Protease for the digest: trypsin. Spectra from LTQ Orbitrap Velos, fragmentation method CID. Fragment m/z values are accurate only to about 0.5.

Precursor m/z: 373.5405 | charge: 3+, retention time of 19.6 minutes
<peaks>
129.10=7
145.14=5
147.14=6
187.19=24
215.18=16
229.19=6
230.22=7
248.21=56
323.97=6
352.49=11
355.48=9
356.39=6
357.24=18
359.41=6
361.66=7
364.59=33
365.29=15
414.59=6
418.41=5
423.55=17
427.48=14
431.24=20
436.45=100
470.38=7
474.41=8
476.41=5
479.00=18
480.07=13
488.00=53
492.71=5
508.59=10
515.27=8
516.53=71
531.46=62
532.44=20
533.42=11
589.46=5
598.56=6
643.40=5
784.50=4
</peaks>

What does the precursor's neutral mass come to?
1117.600 Da = 3 × (m/z − 1.00728).

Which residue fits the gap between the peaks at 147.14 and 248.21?
Subtraction gives 101.07, which matches the residue mass of threonine (T) (101.05).

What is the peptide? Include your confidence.
SGEQLKLDTK (0.99)

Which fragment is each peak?
129.10 -> y1-18, 145.14 -> b2, 147.14 -> y1, 230.22 -> y2-18, 248.21 -> y2, 359.41 -> y6^2, 423.55 -> y7^2, 427.48 -> b8-18^2, 436.45 -> b8^2, 476.41 -> y4, 479.00 -> y8-18^2, 488.00 -> y8^2, 515.27 -> b5, 516.53 -> y9^2, 643.40 -> b6

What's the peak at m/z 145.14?
You are looking at b2 at m/z 145.14, which corresponds to the first 2 residues (SG), charge 1+.

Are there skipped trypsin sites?
Missed sites: 1, after K6.